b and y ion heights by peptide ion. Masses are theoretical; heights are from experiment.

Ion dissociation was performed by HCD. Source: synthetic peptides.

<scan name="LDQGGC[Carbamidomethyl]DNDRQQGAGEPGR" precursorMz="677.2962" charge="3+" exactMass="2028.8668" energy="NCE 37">
<mz_values>165.100 175.119 229.118 232.140 329.193 357.177 458.236 515.257 528.271 585.784 586.294 642.806 643.316 700.319 771.374 780.334 808.845 837.356 899.433 901.385 958.899</mz_values>
<intensity_values>10 110 170 20 719 40 30 180 410 100 120 480 559 200 90 160 320 999 70 190 250</intensity_values>
<assignment>"y_3 2+" "y_1" "b_2" "y_2" "y_3" "b_3" "y_4" "y_5" "y_10 2+" "y_11 2+" "y_6" "y_12 2+" "y_7" "y_13 2+" "y_8" "y_14 2+" "y_15 2+" "y_16 2+" "y_9" "y_17 2+" "y_18 2+"</assignment>
</scan>

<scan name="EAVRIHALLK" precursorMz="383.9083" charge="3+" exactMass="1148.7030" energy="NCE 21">
<mz_values>147.113 201.087 260.197 291.192 347.734 353.703 373.281 389.222 425.785 444.318 445.764 475.319 502.306 510.837 569.341 581.377 777.437</mz_values>
<intensity_values>492 101 188 145 58 232 217 348 261 999 420 999 666 637 72 159 29</intensity_values>
<assignment>"y_1" "b_2" "y_2" "y_5 2+" "y_6 2+" "b_6 2+" "y_3" "b_7 2+" "y_7 2+" "y_4" "b_8 2+" "y_8 2+" "b_9 2+" "y_9 2+" "b_5" "y_5" "b_7"</assignment>
</scan>

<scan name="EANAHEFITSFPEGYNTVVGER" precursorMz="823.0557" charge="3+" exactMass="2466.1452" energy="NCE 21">
<mz_values>175.119 361.183 456.714 460.251 507.238 550.754 559.320 610.799 624.288 660.367 672.815 684.333 727.849 737.336 765.847 774.410 778.373 799.337 847.378 912.421 937.474 954.924 994.495 1013.469 1053.992 1082.503 1100.501 1123.538 1220.591 1247.569 1367.659</mz_values>
<intensity_values>20 100 10 90 30 40 40 999 50 40 20 110 10 20 20 80 20 20 20 70 50 30 110 40 10 100 70 50 420 120 10</intensity_values>
<assignment>"y_1" "y_3" "b_8 2+" "y_4" "b_9 2+" "b_10 2+" "y_5" "y_11 2+" "b_11 2+" "y_6" "b_12 2+" "y_12 2+" "y_13 2+" "b_13 2+" "b_14 2+" "y_7" "y_14 2+" "b_7" "b_15 2+" "b_8" "y_8" "b_17 2+" "y_9" "b_9" "b_19 2+" "b_20 2+" "b_10" "y_10" "y_11" "b_11" "y_12"</assignment>
</scan>

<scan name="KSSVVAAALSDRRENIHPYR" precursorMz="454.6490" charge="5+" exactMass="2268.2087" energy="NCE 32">
<mz_values>175.119 216.134 218.121 303.166 338.182 402.235 414.227 435.235 481.580 501.303 519.274 528.953 542.786 542.953 566.633 572.294 572.340 590.312 612.334 620.837 623.334 656.357 685.378 849.445</mz_values>
<intensity_values>222 30 212 30 91 242 232 172 30 81 81 20 30 242 575 20 20 999 30 61 343 71 30 20</intensity_values>
<assignment>"y_1" "b_2" "y_3 2+" "b_3" "y_2" "b_4" "y_9 3+" "y_3" "y_11 3+" "b_5" "y_12 3+" "b_15 3+" "y_8 2+" "y_13 3+" "y_14 3+" "y_4" "b_6" "y_15 3+" "b_17 3+" "y_9 2+" "y_16 3+" "y_17 3+" "y_5" "y_14 2+"</assignment>
</scan>

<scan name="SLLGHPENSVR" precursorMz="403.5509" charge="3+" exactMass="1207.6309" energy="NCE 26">
<mz_values>175.119 201.123 351.182 419.712 448.223 475.262 504.765 561.307 604.305 701.358 895.438</mz_values>
<intensity_values>50 170 100 310 210 50 859 50 50 999 20</intensity_values>
<assignment>"y_1" "b_2" "y_6 2+" "y_7 2+" "y_8 2+" "y_4" "y_9 2+" "y_10 2+" "y_5" "y_6" "y_8"</assignment>
</scan>

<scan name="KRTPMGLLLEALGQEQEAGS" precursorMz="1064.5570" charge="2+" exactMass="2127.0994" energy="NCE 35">
<mz_values>106.050 163.071 234.108 285.203 363.151 386.251 491.210 570.334 605.852 614.344 662.394 671.366 690.905 754.935 784.450 805.332 819.456 883.485 897.534 918.416 948.006 989.453 1010.618 1012.036 1139.661 1210.698 1323.782 1380.803 1508.862</mz_values>
<intensity_values>80 170 80 240 110 230 200 350 569 300 280 180 150 340 539 60 509 420 689 50 480 50 619 120 999 549 599 240 70</intensity_values>
<assignment>"y_1" "y_2" "y_3" "b_2" "y_4" "b_3" "y_5" "b_10 2+" "b_11 2+" "b_5" "b_12 2+" "b_6" "b_13 2+" "b_14 2+" "b_7" "y_8" "b_15 2+" "b_16 2+" "b_8" "y_9" "b_17 2+" "y_10" "b_9" "b_19 2+" "b_10" "b_11" "b_12" "b_13" "b_14"</assignment>
</scan>

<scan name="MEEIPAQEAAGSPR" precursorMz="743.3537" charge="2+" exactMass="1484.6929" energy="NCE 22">
<mz_values>261.090 272.172 359.204 390.133 416.225 487.262 492.249 503.217 548.791 558.299 600.270 613.312 687.342 799.365 815.401 886.438 983.490 1070.482 1096.575 1214.536 1225.617</mz_values>
<intensity_values>140 40 20 629 40 30 220 450 60 30 10 20 40 10 20 20 999 20 40 10 30</intensity_values>
<assignment>"b_2" "y_2" "y_3" "b_3" "y_4" "y_5" "y_10 2+" "b_4" "y_11 2+" "y_6" "b_5" "y_12 2+" "y_7" "b_7" "y_8" "y_9" "y_10" "b_10" "y_11" "b_12" "y_12"</assignment>
</scan>

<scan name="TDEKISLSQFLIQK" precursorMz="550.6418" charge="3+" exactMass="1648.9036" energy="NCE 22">
<mz_values>147.113 217.082 251.173 275.171 324.708 337.671 346.124 388.255 388.737 394.213 432.253 437.729 474.219 488.795 501.340 501.759 532.311 575.293 587.304 588.853 631.835 648.408 652.900 674.336 688.377 717.422 752.406 774.935 776.466 787.420 863.499 874.452 976.583 1002.510 1063.615 1149.579 1262.663</mz_values>
<intensity_values>170 390 10 140 130 20 50 300 140 120 290 200 40 40 460 220 30 180 70 20 130 999 90 190 80 609 60 260 350 280 270 130 20 160 20 60 30</intensity_values>
<assignment>"y_1" "b_2" "y_4 2+" "y_2" "y_5 2+" "b_6 2+" "b_3" "y_3" "y_6 2+" "b_7 2+" "y_7 2+" "b_8 2+" "b_4" "y_8 2+" "y_4" "b_9 2+" "y_9 2+" "b_10 2+" "b_5" "y_10 2+" "b_11 2+" "y_5" "y_11 2+" "b_6" "b_12 2+" "y_12 2+" "b_13 2+" "y_13 2+" "y_6" "b_7" "y_7" "b_8" "y_8" "b_9" "y_9" "b_10" "b_11"</assignment>
</scan>

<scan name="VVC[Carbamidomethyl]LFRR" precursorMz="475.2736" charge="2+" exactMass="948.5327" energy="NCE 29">
<mz_values>175.119 199.144 296.190 331.220 359.175 376.205 425.739 472.259 478.288 591.373 751.403 775.428 850.472</mz_values>
<intensity_values>999 412 75 37 250 624 662 25 125 112 487 400 37</intensity_values>
<assignment>"y_1" "b_2" "y_4 2+" "y_2" "b_3" "y_5 2+" "y_6 2+" "b_4" "y_3" "y_4" "y_5" "b_6" "y_6"</assignment>
</scan>

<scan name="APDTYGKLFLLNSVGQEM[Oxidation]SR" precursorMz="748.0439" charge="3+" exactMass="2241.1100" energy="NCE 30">
<mz_values>169.097 175.119 262.151 284.124 333.647 362.158 385.172 409.186 411.692 497.256 512.230 538.229 548.235 553.798 605.257 610.340 666.288 667.361 698.848 710.877 723.309 733.352 819.438 822.377 846.436 847.948 909.409 929.480 980.004 993.504 1023.452 1037.517 1106.588 1136.536 1219.672 1249.620 1333.715</mz_values>
<intensity_values>80 30 40 80 20 20 60 50 40 30 20 80 70 50 20 40 110 40 30 60 999 50 20 230 80 50 240 130 40 110 290 90 160 80 80 20 30</intensity_values>
<assignment>"b_2" "y_1" "y_2" "b_3" "y_5 2+" "y_6 2+" "b_4" "y_3" "y_7 2+" "b_9 2+" "y_9 2+" "y_4" "b_5" "b_10 2+" "b_6" "b_11 2+" "y_5" "b_12 2+" "y_12 2+" "b_13 2+" "y_6" "b_7" "y_14 2+" "y_7" "b_8" "y_15 2+" "y_8" "y_16 2+" "y_17 2+" "b_9" "y_9" "y_18 2+" "b_10" "y_10" "b_11" "y_11" "b_12"</assignment>
</scan>

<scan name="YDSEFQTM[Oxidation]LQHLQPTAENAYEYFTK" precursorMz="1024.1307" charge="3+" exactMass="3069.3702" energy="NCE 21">
<mz_values>248.160 279.098 366.130 395.229 495.172 558.292 642.241 687.335 698.796 717.333 755.338 770.299 781.362 819.367 850.398 871.347 906.434 918.417 921.435 953.936 970.463 1018.457 1027.005 1035.478 1075.478 1100.523 1110.997 1131.466 1151.046 1164.521 1215.076 1235.558 1257.050 1259.525 1288.610 1336.606 1353.131 1396.647 1433.658 1454.161 1509.668 1561.717 1637.726</mz_values>
<intensity_values>50 110 70 40 130 70 120 30 30 739 70 110 70 729 90 40 190 40 40 30 80 999 190 70 30 160 40 40 440 110 360 100 60 50 420 40 70 140 599 30 40 50 180</intensity_values>
<assignment>"y_2" "b_2" "b_3" "y_3" "b_4" "y_4" "b_5" "y_5" "b_11 2+" "y_12 2+" "b_12 2+" "b_6" "y_13 2+" "b_13 2+" "y_6" "b_7" "y_15 2+" "b_15 2+" "y_7" "b_16 2+" "y_16 2+" "b_17 2+" "y_17 2+" "y_8" "b_18 2+" "y_18 2+" "b_19 2+" "b_9" "y_19 2+" "y_9" "y_20 2+" "y_10" "b_21 2+" "b_10" "y_21 2+" "y_11" "y_22 2+" "y_23 2+" "y_12" "y_24 2+" "b_12" "y_13" "b_13"</assignment>
</scan>

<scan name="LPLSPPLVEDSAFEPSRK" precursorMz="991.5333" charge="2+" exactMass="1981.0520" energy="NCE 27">
<mz_values>211.144 324.228 411.260 487.299 508.313 616.341 718.450 737.880 763.410 786.407 817.518 829.923 886.465 918.481 921.479 934.991 1036.506 1061.588 1165.548 1264.617 1377.701 1474.754 1495.768 1571.806 1658.838 1771.922</mz_values>
<intensity_values>60 30 140 80 20 20 10 30 20 999 30 240 60 30 70 220 20 40 50 30 10 80 30 210 30 20</intensity_values>
<assignment>"b_2" "b_3" "b_4" "y_4" "b_5" "y_5" "b_7" "y_13 2+" "y_6" "y_14 2+" "b_8" "y_15 2+" "y_16 2+" "b_17 2+" "y_8" "y_17 2+" "y_9" "b_10" "y_10" "y_11" "y_12" "y_13" "b_14" "y_14" "y_15" "y_16"</assignment>
</scan>